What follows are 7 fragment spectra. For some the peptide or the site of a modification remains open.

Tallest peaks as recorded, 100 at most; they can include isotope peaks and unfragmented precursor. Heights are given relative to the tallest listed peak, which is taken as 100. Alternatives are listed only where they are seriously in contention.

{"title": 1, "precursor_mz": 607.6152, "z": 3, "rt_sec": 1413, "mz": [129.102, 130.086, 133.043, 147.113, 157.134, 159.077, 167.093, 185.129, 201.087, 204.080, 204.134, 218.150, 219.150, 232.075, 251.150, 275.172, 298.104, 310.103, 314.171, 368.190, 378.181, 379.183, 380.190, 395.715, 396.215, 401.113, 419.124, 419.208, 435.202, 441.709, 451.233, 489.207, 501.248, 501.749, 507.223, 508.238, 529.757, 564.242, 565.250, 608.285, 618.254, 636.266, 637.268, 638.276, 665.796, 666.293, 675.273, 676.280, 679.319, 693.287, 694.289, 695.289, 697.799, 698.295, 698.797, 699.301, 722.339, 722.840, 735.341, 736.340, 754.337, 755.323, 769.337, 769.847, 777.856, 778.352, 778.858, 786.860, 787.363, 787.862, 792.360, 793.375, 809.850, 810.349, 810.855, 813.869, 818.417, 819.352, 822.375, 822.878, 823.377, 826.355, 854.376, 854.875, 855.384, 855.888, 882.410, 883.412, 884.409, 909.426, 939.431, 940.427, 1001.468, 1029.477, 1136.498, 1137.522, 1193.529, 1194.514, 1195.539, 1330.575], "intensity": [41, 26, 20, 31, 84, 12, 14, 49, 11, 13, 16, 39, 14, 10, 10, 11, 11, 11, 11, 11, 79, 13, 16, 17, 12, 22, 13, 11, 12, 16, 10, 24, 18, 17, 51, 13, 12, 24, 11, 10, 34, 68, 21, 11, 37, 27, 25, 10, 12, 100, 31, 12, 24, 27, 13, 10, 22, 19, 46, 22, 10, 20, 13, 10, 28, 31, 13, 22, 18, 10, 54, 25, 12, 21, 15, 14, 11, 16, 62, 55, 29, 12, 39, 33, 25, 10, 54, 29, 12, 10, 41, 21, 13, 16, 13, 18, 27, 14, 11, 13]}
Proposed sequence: not identified

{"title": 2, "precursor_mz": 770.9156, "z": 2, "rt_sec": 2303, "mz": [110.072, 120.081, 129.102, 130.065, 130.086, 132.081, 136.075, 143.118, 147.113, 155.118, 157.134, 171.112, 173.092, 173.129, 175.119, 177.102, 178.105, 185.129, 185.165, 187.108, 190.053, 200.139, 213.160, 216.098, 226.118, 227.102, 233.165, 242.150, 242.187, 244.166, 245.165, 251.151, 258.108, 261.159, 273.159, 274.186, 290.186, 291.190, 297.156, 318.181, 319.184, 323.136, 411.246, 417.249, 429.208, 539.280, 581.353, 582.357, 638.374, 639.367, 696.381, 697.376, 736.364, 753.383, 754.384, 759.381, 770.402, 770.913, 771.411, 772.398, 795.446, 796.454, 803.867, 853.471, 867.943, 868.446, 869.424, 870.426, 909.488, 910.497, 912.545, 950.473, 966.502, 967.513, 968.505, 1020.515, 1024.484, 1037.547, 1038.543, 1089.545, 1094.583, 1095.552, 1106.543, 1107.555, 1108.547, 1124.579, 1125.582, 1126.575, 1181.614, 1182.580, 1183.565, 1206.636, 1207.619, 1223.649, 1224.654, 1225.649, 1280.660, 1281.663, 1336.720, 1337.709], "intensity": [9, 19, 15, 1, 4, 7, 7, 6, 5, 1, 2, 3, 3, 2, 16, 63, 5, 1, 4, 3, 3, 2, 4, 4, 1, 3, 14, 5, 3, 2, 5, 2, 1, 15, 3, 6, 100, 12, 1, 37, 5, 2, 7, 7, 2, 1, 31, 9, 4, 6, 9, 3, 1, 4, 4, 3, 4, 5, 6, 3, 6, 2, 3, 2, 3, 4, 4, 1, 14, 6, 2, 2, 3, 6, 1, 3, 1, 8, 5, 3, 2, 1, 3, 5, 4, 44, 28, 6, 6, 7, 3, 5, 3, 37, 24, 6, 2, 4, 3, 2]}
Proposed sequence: [+57.0215]-FLVSQNVDGLHVR (0.85); anything else (0.15)
Precursor mass error: +0.6 ppm | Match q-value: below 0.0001
Ion assignments:
  110.07 immonium H
  120.08 immonium F
  143.12 internal-GL-CO
  171.11 internal-GL
  175.12 y1
  177.10 a1
  178.11 a1 iso1
  185.17 internal-LV-CO
  187.11 internal-VS
  213.16 internal-LV
  216.10 internal-SQ
  251.15 internal-LH
  274.19 y2
  290.19 a2
  291.19 a2 iso1
  318.18 b2
  319.18 b2 iso1
  411.25 y3
  417.25 b3
  429.21 internal-VSQN
  581.35 y5
  582.36 y5 iso1
  696.38 y6
  770.91 precursor++
  771.41 precursor++ iso1
  795.45 y7
  796.45 y7 iso1
  909.49 y8
  910.50 y8 iso1
  1020.52 y9-NH3
  1037.55 y9
  1038.54 y9 iso1
  1107.56 y10-NH3
  1124.58 y10
  1125.58 y10 iso1
  1223.65 y11
  1224.65 y11 iso1
  1225.65 y11 iso2
  1336.72 y12

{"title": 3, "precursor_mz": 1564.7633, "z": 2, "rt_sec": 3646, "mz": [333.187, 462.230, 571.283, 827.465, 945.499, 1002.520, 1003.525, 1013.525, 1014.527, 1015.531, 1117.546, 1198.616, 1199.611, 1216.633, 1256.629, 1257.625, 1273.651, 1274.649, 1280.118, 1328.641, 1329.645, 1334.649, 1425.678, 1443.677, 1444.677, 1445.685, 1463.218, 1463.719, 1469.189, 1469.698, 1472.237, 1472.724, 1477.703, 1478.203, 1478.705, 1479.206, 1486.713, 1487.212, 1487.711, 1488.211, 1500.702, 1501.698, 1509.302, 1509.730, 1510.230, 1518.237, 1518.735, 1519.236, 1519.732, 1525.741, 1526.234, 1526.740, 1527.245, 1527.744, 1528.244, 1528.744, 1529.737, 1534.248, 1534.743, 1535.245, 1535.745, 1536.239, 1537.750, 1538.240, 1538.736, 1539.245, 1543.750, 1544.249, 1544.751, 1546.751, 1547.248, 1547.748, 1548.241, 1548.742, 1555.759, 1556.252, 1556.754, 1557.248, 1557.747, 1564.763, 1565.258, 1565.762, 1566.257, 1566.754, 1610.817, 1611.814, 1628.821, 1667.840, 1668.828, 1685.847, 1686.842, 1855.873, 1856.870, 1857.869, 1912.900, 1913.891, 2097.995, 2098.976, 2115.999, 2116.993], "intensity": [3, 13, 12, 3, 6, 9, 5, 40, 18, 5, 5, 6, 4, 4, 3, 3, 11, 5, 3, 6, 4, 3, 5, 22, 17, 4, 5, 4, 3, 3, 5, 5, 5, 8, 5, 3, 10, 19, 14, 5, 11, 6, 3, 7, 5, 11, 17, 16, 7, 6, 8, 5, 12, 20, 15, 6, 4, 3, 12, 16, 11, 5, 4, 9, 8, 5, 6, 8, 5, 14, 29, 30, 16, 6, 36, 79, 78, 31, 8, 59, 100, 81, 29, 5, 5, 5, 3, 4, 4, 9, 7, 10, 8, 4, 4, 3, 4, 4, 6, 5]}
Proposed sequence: GELRDTILDWEDSLPDRD[+57.0215]LALADEASR (0.45); GELRDTILDWEDSLPDRDLALAD[+57.0215]EASR (0.15); GELRDTILDWEDSLPD[+57.0215]RDLALADEASR (0.10); anything else (0.30)
The doubt is over which residue is modified.
Ion assignments under the best match:
  333.19 y3
  462.23 y4
  571.28 b5
  945.50 y9
  1013.53 b9
  1014.53 b9 iso1
  1015.53 b9 iso2
  1117.55 y10
  1256.63 y11-NH3
  1257.63 y11-NH3 iso1
  1273.65 y11
  1274.65 y11 iso1
  1328.64 b11
  1329.65 b11 iso1
  1425.68 b12-H2O
  1443.68 b12
  1444.68 b12 iso1
  1445.69 b12 iso2
  1463.22 y25-NH3++
  1463.72 y25-NH3++ iso1
  1469.19 b26-NH3++
  1469.70 b26-NH3++ iso1
  1477.70 b26++
  1478.20 b26++ iso1
  1478.71 b26++ iso2
  1479.21 b26++ iso3
  1527.25 y26-H2O++
  1527.74 y26-H2O++ iso1
  1528.24 y26-H2O++ iso2
  1528.74 y26-H2O++ iso3
  1555.76 precursor-H2O++
  1556.25 precursor-NH3++
  1556.75 precursor-NH3++ iso1
  1557.25 precursor-NH3++ iso2
  1557.75 precursor-NH3++ iso3
  1564.76 precursor++
  1565.26 precursor++ iso1
  1565.76 precursor++ iso2
  1566.26 precursor++ iso3
  1667.84 y15-H2O
  1668.83 y15-NH3
  1685.85 y15
  1686.84 y15 iso1
  1855.87 b16
  1856.87 b16 iso1
  1857.87 b16 iso2
  1912.90 y17-NH3
  1913.89 y17-NH3 iso1
  2098.00 y18-H2O
  2116.00 y18
  2116.99 y18 iso1

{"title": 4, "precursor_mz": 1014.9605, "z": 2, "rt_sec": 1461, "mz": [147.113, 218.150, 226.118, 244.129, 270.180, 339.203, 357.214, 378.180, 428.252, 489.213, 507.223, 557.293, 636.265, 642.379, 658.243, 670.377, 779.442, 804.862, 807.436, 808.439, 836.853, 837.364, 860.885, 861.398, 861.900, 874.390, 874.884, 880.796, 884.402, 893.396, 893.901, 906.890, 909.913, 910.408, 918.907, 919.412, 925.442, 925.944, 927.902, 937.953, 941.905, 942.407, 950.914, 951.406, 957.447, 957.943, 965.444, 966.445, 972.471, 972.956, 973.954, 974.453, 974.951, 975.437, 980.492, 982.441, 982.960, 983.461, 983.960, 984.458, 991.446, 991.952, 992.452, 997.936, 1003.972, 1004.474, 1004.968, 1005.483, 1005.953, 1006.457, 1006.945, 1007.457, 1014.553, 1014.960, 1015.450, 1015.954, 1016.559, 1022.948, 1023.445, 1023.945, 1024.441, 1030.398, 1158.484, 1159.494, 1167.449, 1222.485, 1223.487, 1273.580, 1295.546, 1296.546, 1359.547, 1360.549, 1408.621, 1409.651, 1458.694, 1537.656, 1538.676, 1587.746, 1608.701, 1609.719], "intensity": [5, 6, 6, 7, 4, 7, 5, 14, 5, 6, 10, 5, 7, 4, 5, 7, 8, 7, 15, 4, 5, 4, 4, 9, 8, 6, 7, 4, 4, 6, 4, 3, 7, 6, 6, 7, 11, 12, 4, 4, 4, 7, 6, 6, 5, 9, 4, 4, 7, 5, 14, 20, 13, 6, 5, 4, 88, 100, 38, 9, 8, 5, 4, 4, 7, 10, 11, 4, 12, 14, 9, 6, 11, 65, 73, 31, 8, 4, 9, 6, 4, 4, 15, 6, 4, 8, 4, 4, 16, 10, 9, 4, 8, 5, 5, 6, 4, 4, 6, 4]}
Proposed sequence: DKLAELHGNM[+15.9949]FVEEC[+57.0215]AK with a sodium ion in place of a proton (+21.982 Da); the site is not settled (0.90)
Ion assignments:
  147.11 y1
  218.15 y2
  226.12 b2-H2O
  244.13 b2
  339.20 b3-H2O
  357.21 b3
  378.18 y3
  428.25 b4
  489.21 y4-H2O
  507.22 y4
  557.29 b5
  642.38 a6
  658.24 y5
  670.38 b6
  779.44 a7
  804.86 y14-CH4SO++
  807.44 b7
  808.44 b7 iso1
  836.85 y14++
  861.40 y15-CH4SO++
  861.90 y15-CH4SO++ iso1
  884.40 y15-H2O++
  893.40 y15++
  893.90 y15++ iso1
  925.44 y16-CH4SO++
  925.94 y16-CH4SO++ iso1
  941.91 b16++
  942.41 b16++ iso1
  957.45 y16++
  957.94 y16++ iso1
  982.96 precursor-CH4SO++
  983.46 precursor-CH4SO++ iso1
  983.96 precursor-CH4SO++ iso2
  984.46 precursor-CH4SO++ iso3
  1005.95 precursor-H2O++
  1006.46 precursor-H2O++ iso1
  1014.96 precursor++
  1158.48 y10-CH4SO
  1159.49 y10-CH4SO iso1
  1222.49 y10
  1223.49 y10 iso1
  1295.55 y11-CH4SO
  1296.55 y11-CH4SO iso1
  1359.55 y11
  1360.55 y11 iso1
  1408.62 y12-CH4SO
  1458.69 b13-CH4SO
  1587.75 b14-CH4SO
  1608.70 y14-CH4SO

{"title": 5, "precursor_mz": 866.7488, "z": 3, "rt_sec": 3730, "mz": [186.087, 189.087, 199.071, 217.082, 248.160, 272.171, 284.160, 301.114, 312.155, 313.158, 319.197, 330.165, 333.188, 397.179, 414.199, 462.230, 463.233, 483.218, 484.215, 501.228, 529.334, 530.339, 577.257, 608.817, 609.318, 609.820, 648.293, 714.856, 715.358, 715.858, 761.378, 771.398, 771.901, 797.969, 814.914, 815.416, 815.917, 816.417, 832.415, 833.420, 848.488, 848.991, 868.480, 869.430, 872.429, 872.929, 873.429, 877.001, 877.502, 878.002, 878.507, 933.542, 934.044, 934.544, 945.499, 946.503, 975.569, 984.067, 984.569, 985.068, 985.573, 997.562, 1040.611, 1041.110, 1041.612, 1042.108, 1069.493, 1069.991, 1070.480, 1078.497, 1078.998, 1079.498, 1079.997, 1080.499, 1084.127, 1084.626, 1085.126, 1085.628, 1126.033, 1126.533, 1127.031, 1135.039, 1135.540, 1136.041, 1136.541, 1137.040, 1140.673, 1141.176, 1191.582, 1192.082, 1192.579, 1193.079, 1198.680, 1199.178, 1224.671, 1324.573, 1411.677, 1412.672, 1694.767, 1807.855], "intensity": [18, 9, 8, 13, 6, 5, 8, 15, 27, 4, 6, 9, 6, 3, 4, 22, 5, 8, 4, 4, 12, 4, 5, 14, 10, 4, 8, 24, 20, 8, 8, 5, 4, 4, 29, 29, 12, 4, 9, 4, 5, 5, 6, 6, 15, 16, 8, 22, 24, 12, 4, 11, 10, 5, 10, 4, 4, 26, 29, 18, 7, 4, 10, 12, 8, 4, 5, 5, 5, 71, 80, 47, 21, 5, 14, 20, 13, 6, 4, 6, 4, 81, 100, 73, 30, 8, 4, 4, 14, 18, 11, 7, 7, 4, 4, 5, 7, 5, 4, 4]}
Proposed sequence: DTILD[-18.0106]WEDSLPDRDLALADEASR (0.35); DTILDWE[-18.0106]DSLPDRDLALADEASR (0.30); DTILDWED[-18.0106]SLPDRDLALADEASR (0.25)
The doubt is over which residue is modified.
Ion assignments under the best match:
  189.09 a2
  199.07 b2-H2O
  217.08 b2
  312.16 b3-H2O
  313.16 b3-H2O iso1
  330.17 b3
  333.19 y3
  462.23 y4
  463.23 y4 iso1
  484.22 internal-PDRD
  577.26 y5
  608.82 y11++
  609.32 y11++ iso1
  609.82 y11++ iso2
  648.29 y6
  714.86 y13++
  715.36 y13++ iso1
  715.86 y13++ iso2
  761.38 y7
  771.40 y14++
  771.90 y14++ iso1
  814.91 y15++
  815.42 y15++ iso1
  815.92 y15++ iso2
  816.42 y15++ iso3
  832.42 y8
  833.42 y8 iso1
  872.43 y16++
  872.93 y16++ iso1
  873.43 y16++ iso2
  945.50 y9
  946.50 y9 iso1
  1069.49 y19-H2O++
  1069.99 y19-H2O++ iso1
  1078.50 y19++
  1079.00 y19++ iso1
  1079.50 y19++ iso2
  1080.00 y19++ iso3
  1126.03 y20-H2O++
  1126.53 y20-H2O++ iso1
  1127.03 y20-H2O++ iso2
  1135.04 y20++
  1135.54 y20++ iso1
  1136.04 y20++ iso2
  1136.54 y20++ iso3
  1191.58 y21++
  1192.08 y21++ iso1
  1192.58 y21++ iso2
  1193.08 y21++ iso3
  1411.68 y13-NH3
  1412.67 y13-NH3 iso1

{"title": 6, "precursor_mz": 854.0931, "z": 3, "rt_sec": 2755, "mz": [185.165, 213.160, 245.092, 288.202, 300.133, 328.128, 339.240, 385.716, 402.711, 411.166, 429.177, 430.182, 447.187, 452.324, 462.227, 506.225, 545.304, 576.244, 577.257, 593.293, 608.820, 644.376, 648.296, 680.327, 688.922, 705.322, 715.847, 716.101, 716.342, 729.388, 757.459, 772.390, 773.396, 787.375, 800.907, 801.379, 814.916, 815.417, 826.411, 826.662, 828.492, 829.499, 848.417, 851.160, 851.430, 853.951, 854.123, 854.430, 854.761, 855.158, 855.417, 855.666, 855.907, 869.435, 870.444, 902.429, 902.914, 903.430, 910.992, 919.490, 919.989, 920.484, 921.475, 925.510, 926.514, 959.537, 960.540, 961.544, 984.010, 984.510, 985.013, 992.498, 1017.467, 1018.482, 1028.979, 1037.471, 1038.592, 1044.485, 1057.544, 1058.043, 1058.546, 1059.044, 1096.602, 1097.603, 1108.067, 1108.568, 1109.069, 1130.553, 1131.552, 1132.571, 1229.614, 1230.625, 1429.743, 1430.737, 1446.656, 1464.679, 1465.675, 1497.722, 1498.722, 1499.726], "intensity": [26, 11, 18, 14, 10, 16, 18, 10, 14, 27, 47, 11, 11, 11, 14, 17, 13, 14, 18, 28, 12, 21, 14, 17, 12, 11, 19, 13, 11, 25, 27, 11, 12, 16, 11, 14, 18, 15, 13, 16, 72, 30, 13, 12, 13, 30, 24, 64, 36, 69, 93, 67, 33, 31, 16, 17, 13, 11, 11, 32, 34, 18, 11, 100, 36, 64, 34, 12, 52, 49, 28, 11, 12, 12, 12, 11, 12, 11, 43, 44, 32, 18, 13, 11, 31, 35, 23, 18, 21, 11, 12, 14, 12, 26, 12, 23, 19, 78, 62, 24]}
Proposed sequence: FD[-18.0106]TTFESARPTQTHMALVQLER (0.85); anything else (0.15)
Precursor mass error: +1.4 ppm | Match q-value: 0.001
Ion assignments:
  245.09 b2
  328.13 b3-H2O
  429.18 b4-H2O
  430.18 b4-H2O iso1
  447.19 b4
  545.30 y4
  576.24 b5-H2O
  644.38 y5
  757.46 y6
  801.38 b14++
  828.49 y7
  829.50 y7 iso1
  848.42 precursor-NH3+++
  919.49 y16++
  919.99 y16++ iso1
  920.48 y16++ iso2
  959.54 y8
  960.54 y8 iso1
  961.54 y8 iso2
  984.01 y17++
  984.51 y17++ iso1
  985.01 y17++ iso2
  1037.47 b9
  1057.54 y18++
  1058.04 y18++ iso1
  1058.55 y18++ iso2
  1059.04 y18++ iso3
  1096.60 y9
  1097.60 y9 iso1
  1108.07 y19++
  1108.57 y19++ iso1
  1109.07 y19++ iso2
  1446.66 b13-H2O
  1464.68 b13
  1465.68 b13 iso1

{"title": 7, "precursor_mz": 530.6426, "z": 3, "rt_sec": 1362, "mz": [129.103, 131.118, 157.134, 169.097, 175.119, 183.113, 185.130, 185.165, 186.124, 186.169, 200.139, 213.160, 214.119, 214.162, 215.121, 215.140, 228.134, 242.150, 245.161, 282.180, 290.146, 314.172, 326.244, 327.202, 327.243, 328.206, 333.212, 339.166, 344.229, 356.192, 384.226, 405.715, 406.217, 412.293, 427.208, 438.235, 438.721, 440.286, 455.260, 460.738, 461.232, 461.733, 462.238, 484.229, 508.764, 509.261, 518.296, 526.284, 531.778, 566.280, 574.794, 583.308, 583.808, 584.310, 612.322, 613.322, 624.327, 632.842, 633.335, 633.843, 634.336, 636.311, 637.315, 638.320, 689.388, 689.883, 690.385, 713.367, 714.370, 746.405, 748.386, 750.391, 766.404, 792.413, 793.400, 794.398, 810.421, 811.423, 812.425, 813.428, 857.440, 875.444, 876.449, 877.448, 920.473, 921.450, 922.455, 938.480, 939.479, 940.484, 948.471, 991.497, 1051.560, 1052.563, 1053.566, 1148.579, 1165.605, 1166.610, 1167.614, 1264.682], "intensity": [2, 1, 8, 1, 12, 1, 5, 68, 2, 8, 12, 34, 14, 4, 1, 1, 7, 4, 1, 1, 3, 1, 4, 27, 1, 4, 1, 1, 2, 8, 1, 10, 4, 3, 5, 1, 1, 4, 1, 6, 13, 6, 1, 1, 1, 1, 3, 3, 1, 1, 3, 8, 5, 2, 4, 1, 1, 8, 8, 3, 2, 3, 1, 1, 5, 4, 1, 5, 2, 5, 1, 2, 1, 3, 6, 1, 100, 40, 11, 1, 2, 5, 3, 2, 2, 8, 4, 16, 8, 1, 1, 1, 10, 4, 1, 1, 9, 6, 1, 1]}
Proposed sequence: LVIVNLQPTK[+57.0215]HDR (0.45); LVIVNLQPTKH[+57.0215]DR (0.30); anything else (0.25)
The doubt is over which residue is modified.
Ion assignments under the best match:
  175.12 y1
  185.17 a2
  186.12 internal-VN-CO
  186.17 a2 iso1
  200.14 internal-NL-CO
  213.16 b2
  214.12 internal-VN
  214.16 b2 iso1
  215.12 internal-VN iso1
  228.13 internal-NL
  242.15 internal-LQ
  290.15 y2
  326.24 b3
  327.20 internal-IVN
  328.21 internal-IVN iso1
  356.19 internal-NLQ
  384.23 internal-PTK[+57.0215]
  405.72 y6++
  406.22 y6++ iso1
  427.21 y3
  440.29 internal-IVNL
  455.26 internal-VNLQ
  460.74 y7-H2O++
  461.23 y7-NH3++
  461.73 y7-NH3++ iso1
  462.24 y7-NH3++ iso2
  526.28 y8++
  574.79 y9-NH3++
  583.31 y9++
  583.81 y9++ iso1
  584.31 y9++ iso2
  612.32 y4
  613.32 y4 iso1
  624.33 y10-NH3++
  632.84 y10++
  636.31 internal-PTK[+57.0215]HD
  637.32 internal-PTK[+57.0215]HD iso1
  689.39 y11++
  689.88 y11++ iso1
  690.39 y11++ iso2
  713.37 y5
  714.37 y5 iso1
  792.41 y6-H2O
  793.40 y6-NH3
  794.40 y6-NH3 iso1
  810.42 y6
  811.42 y6 iso1
  812.43 y6 iso2
  813.43 y6 iso3
  920.47 y7-H2O
  921.45 y7-NH3
  922.46 y7-NH3 iso1
  938.48 y7
  939.48 y7 iso1
  940.48 y7 iso2
  1051.56 y8
  1052.56 y8 iso1
  1053.57 y8 iso2
  1148.58 y9-NH3
  1165.61 y9
  1166.61 y9 iso1
  1167.61 y9 iso2
  1264.68 y10

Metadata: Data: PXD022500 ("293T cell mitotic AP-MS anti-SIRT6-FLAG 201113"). The material is from Homo sapiens. Proteolysis: trypsin. The peptide ions were fragmented by HCD; the mass spectrometer was Q Exactive HF.